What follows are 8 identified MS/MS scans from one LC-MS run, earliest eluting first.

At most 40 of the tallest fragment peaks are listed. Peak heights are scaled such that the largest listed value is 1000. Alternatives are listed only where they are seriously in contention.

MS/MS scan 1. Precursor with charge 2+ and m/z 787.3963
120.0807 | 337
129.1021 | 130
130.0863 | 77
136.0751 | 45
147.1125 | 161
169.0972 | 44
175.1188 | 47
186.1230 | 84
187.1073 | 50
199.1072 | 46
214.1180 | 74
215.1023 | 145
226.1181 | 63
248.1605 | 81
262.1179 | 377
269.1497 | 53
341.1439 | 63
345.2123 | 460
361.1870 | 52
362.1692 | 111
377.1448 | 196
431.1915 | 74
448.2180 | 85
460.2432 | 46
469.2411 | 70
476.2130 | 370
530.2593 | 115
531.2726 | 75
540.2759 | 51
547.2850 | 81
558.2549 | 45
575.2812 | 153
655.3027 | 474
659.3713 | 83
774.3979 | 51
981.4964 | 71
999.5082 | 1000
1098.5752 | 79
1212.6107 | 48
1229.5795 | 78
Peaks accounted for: 120.0807 -> imm F, 129.1021 -> y1-H2O, 130.0863 -> y1-NH3, 147.1125 -> y1, 186.1230 -> internal NV-CO, 187.1073 -> a2, 199.1072 -> internal PT, 214.1180 -> internal NV, 215.1023 -> b2, 226.1181 -> internal PQ, 248.1605 -> y2, 262.1179 -> internal FN, 341.1439 -> internal PQD, 345.2123 -> y3, 361.1870 -> internal FNV, 362.1692 -> b3, 377.1448 -> internal DFN, 448.2180 -> a4, 460.2432 -> y4, 469.2411 -> internal PQDK, 476.2130 -> b4, 531.2726 -> y5, 540.2759 -> internal PQDKA, 547.2850 -> a5, 558.2549 -> b5-NH3, 575.2812 -> b5, 655.3027 -> b6-NH3, 659.3713 -> y6, 774.3979 -> y7, 981.4964 -> y9-H2O, 999.5082 -> y9, 1098.5752 -> y10, 1212.6107 -> y11, 1229.5795 -> b11
Assignment: VDFNVPQDKADPTK (99%)
Order taken from the database: V1-D2, P6-Q7

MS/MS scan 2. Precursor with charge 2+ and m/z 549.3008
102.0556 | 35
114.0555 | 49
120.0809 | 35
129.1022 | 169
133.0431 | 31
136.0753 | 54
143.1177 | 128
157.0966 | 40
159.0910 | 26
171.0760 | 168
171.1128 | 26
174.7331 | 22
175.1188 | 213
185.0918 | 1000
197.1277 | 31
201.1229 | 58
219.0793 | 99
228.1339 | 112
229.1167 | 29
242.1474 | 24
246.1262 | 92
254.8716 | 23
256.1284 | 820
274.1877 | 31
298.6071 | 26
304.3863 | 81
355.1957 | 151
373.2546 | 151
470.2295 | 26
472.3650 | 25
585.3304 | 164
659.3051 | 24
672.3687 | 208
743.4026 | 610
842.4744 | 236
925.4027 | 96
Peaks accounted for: 114.0555 -> b1, 143.1177 -> internal AV-CO, 157.0966 -> a2, 171.1128 -> internal AV, 175.1188 -> y1, 185.0918 -> b2, 228.1339 -> a3, 242.1474 -> internal AAV, 256.1284 -> b3, 274.1877 -> y2, 355.1957 -> b4, 373.2546 -> y3, 585.3304 -> y5, 672.3687 -> y6, 743.4026 -> y7, 842.4744 -> y8
Assignment: [Acetyl]-AAAVASPDVVR (99%)
Order taken from the database: P7-D8

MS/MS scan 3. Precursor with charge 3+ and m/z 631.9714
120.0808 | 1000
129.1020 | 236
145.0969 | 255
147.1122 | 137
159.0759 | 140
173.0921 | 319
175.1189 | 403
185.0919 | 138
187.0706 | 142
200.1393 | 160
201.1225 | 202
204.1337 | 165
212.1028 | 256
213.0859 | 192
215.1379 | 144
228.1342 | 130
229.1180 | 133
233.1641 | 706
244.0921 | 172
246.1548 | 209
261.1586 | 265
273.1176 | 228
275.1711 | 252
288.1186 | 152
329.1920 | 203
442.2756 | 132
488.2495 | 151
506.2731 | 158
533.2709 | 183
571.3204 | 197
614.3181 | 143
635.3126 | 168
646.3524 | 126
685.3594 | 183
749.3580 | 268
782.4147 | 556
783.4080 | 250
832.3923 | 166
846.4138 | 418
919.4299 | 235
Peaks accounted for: 120.0808 -> imm F, 145.0969 -> internal TA-CO, 159.0759 -> internal SA, 173.0921 -> internal TA, 175.1189 -> y1, 185.0919 -> internal DP-CO, 187.0706 -> internal AD, 200.1393 -> internal NI-CO, 212.1028 -> internal PN, 213.0859 -> internal DP, 215.1379 -> internal IT, 228.1342 -> internal NI, 233.1641 -> a2, 244.0921 -> internal NE, 246.1548 -> y2, 261.1586 -> b2, 273.1176 -> internal SAN, 288.1186 -> internal TAD, 442.2756 -> y4-CH4SO, 506.2731 -> y4, 533.2709 -> b5, 571.3204 -> y5-CH4SO, 635.3126 -> y5, 646.3524 -> b6, 685.3594 -> y6-CH4SO, 749.3580 -> y6, 782.4147 -> y7-CH4SO, 846.4138 -> y7
Assignment: LFSANITADDPNEM[Oxidation]IAR (99%)
Order taken from the database: L1-F2, S3-N5, T7-D10, M14-I15

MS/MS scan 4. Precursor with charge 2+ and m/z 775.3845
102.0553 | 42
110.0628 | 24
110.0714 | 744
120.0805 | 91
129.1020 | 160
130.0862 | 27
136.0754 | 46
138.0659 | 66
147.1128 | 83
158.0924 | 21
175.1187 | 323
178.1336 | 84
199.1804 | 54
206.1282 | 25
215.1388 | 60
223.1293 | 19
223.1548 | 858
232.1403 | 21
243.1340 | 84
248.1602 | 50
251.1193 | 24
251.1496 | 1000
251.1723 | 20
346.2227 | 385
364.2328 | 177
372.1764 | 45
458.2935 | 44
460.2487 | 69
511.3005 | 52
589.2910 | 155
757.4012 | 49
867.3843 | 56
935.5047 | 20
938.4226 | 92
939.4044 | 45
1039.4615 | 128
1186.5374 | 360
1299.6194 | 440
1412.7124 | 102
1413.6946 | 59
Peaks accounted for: 102.0553 -> imm E, 110.0714 -> imm H, 120.0805 -> imm F, 136.0754 -> imm Y, 158.0924 -> y1-NH3, 175.1187 -> y1, 223.1548 -> a2, 251.1496 -> b2, 346.2227 -> b3-H2O, 364.2328 -> b3, 460.2487 -> y4, 511.3005 -> b4, 589.2910 -> y5, 867.3843 -> y7, 938.4226 -> y8, 1039.4615 -> y9, 1186.5374 -> y10, 1299.6194 -> y11, 1412.7124 -> y12
Assignment: HLLFTAYDEAVDR (99%)
Order taken from the database: Y7-D8, A10-D12

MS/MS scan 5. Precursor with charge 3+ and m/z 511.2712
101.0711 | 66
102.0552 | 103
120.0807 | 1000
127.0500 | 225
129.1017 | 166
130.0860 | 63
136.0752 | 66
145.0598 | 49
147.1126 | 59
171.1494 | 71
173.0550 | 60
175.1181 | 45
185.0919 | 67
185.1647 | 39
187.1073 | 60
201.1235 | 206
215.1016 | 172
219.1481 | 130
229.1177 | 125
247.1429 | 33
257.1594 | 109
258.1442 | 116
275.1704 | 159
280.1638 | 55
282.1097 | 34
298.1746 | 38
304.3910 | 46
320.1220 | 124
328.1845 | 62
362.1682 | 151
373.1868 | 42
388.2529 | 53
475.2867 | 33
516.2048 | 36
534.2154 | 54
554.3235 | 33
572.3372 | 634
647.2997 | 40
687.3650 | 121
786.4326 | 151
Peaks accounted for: 101.0711 -> imm Q, 120.0807 -> imm F, 129.1017 -> y1-H2O, 130.0860 -> y1-NH3, 145.0598 -> a2, 147.1126 -> y1, 173.0550 -> b2, 185.0919 -> internal PS, 187.1073 -> internal VD-CO, 201.1235 -> internal SI, 215.1016 -> internal VD, 219.1481 -> internal FV-CO, 229.1177 -> internal DI, 247.1429 -> internal FV, 257.1594 -> y2-H2O, 258.1442 -> y2-NH3, 275.1704 -> y2, 280.1638 -> internal PSI-H2O, 298.1746 -> internal PSI, 320.1220 -> b3, 328.1845 -> internal VDI, 362.1682 -> internal DFV, 388.2529 -> y3, 475.2867 -> y4, 516.2048 -> b5-H2O, 534.2154 -> b5, 554.3235 -> y5-H2O, 572.3372 -> y5, 647.2997 -> b6, 687.3650 -> y6, 786.4326 -> y7
Assignment: GDFVDIVVDPSIQK (99%)
Order taken from the database: G1-D2, V4-D5

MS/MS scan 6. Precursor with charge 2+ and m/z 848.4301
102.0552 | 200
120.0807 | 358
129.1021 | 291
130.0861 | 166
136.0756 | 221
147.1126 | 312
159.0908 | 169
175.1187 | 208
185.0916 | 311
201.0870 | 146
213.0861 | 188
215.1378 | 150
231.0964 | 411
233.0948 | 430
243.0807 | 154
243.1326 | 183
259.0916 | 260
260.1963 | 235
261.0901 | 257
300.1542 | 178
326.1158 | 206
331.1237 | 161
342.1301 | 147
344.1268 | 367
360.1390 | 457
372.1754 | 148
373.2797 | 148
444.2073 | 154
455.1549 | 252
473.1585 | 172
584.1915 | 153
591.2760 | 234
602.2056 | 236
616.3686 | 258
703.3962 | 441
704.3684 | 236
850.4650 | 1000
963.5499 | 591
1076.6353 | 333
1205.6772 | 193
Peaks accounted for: 102.0552 -> a1, 120.0807 -> imm F, 129.1021 -> y1-H2O, 130.0861 -> y1-NH3, 147.1126 -> y1, 213.0861 -> internal TE-H2O, 215.1378 -> internal EL-CO, 231.0964 -> internal TE, 233.0948 -> a2, 243.0807 -> b2-H2O, 243.1326 -> internal EL, 259.0916 -> internal EE, 260.1963 -> y2, 261.0901 -> b2, 300.1542 -> internal ADI, 331.1237 -> internal SGAD, 342.1301 -> internal TEE-H2O, 344.1268 -> b3-H2O, 360.1390 -> internal TEE, 372.1754 -> internal EEL, 373.2797 -> y3, 602.2056 -> b5-H2O, 616.3686 -> y6, 703.3962 -> y7, 850.4650 -> y8, 963.5499 -> y9, 1076.6353 -> y10, 1205.6772 -> y11
Assignment: EMTEELLFSGADIIK (99%)
Order taken from the database: E1-M2, T3-E4, G10-D12

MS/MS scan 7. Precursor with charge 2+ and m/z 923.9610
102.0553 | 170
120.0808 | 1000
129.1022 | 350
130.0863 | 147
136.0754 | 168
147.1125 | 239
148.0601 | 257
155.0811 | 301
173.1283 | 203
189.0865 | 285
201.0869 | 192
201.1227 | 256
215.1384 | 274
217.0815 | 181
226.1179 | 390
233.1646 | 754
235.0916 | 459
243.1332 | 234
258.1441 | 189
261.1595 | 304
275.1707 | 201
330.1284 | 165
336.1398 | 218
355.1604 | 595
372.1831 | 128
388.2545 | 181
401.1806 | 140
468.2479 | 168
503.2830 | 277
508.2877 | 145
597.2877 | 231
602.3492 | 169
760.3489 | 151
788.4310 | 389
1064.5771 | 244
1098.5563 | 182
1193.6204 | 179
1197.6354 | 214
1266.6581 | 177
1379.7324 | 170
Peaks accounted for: 102.0553 -> imm E, 129.1022 -> y1-H2O, 130.0863 -> y1-NH3, 136.0754 -> imm Y, 147.1125 -> y1, 226.1179 -> internal APG, 258.1441 -> y2-NH3, 275.1707 -> y2, 355.1604 -> internal PGAE, 388.2545 -> y3, 401.1806 -> internal WVD, 468.2479 -> internal PGAEL, 503.2830 -> y4, 597.2877 -> internal PGAELE, 602.3492 -> y5, 788.4310 -> y6, 1064.5771 -> y8, 1193.6204 -> y9
Assignment: DAPGAELEYIWVDIQK (99%)
Order taken from the database: D1-L7, Y9-I10

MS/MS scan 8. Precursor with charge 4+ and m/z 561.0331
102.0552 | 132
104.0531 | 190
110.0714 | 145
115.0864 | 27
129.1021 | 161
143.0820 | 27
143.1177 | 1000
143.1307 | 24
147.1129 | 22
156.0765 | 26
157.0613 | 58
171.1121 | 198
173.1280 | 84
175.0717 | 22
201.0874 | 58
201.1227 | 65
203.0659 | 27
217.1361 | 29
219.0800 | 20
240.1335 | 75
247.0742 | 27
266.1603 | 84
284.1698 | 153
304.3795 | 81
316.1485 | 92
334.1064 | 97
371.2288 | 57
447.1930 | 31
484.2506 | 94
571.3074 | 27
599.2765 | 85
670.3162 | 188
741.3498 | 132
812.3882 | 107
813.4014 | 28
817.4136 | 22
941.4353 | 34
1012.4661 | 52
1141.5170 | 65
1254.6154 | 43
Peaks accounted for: 102.0552 -> imm E, 104.0531 -> imm M, 110.0714 -> imm H, 129.1021 -> y1-H2O, 147.1129 -> y1, 266.1603 -> y2-H2O, 284.1698 -> y2, 334.1064 -> internal ADM[Oxidation], 371.2288 -> internal KLE, 447.1930 -> internal IADM[Oxidation], 484.2506 -> y4, 599.2765 -> y5, 670.3162 -> y6, 741.3498 -> y7, 812.3882 -> y8, 813.4014 -> b16-NH3(2+), 941.4353 -> y9, 1012.4661 -> y10, 1141.5170 -> y11
Assignment: ALIADM[Oxidation]IDKLEAEAAADAEHK (99%)
Order taken from the database: A1-L10, A18-E19

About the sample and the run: The sample under study is from Prorocentrum donghaiense. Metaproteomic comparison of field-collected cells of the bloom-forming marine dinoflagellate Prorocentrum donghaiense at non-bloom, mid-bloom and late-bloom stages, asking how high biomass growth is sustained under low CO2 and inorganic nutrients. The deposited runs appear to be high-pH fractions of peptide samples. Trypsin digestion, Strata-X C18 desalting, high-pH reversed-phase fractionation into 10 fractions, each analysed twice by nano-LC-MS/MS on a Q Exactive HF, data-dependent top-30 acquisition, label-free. The proteins had been digested by trypsin. MS/MS on Q Exactive HF, fragmentation by HCD.